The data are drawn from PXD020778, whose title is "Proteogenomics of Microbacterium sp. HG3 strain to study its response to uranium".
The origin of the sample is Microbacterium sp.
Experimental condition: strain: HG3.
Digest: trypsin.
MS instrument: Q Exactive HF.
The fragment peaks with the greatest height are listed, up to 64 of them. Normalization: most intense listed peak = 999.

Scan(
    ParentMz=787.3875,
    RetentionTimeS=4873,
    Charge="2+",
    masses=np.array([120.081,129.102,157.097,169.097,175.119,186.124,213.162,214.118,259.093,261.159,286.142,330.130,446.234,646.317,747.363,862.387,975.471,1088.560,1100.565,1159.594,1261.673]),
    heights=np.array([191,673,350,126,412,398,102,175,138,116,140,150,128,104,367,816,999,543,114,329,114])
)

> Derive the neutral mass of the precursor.
1572.760 Da, calculated as (m/z − 1.00728) × 2.

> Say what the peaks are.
{"y1": 175.119, "y4": 446.234, "y6": 646.317, "y7": 747.363, "y8": 862.387, "y9": 975.471, "y10": 1088.560, "y11": 1159.594, "b2": 157.097, "b3": 286.142, "a2": 129.102, "EE internal": 259.093, "EEA internal": 330.130}

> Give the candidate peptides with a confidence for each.
GVEEALLDTAEAEAR
Assignment confidence: near certain, 99%

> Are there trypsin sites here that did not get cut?
None were missed.

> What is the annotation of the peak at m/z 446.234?
What appears at m/z 446.234 is y4, namely the last 4 residues (AEAR), charge 1+.